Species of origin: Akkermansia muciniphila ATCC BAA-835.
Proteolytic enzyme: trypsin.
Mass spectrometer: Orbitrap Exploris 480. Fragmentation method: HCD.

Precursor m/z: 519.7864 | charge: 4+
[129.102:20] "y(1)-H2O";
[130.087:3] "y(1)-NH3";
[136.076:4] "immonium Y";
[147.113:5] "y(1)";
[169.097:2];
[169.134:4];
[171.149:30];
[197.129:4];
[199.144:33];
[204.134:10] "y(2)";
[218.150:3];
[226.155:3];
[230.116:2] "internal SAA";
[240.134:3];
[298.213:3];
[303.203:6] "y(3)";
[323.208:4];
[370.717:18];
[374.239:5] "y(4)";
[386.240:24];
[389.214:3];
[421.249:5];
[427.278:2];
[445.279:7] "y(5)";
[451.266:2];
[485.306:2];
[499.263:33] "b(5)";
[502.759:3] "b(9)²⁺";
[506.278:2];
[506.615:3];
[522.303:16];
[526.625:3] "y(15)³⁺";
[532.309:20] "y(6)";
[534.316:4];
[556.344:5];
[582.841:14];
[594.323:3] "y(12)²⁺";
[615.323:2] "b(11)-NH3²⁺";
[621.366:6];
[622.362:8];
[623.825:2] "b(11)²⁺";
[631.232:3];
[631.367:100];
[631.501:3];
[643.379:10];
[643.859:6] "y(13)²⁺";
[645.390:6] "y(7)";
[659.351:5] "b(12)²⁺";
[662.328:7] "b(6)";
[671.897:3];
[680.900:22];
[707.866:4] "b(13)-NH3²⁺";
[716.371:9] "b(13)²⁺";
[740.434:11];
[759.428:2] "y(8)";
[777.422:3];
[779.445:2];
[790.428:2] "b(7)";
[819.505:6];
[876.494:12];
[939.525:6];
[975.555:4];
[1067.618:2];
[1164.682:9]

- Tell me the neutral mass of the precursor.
  Mass (neutral) 2075.116 Da, computed as (m/z − 1.00728) × 4.

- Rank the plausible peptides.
  1. AGRVDYKVDKNANISAAVGK - 99%
Likely also present: VVVPPKGAAPSAVPAAK/3 at m/z 520.31, with 199.144: b(2), 218.150: y(2), 298.213: b(3), 386.240: y(4), 485.306: y(5), 556.344: y(6), 643.379: y(7), 740.434: y(8), 819.505: b(9), 939.525: y(11), 1067.618: y(12)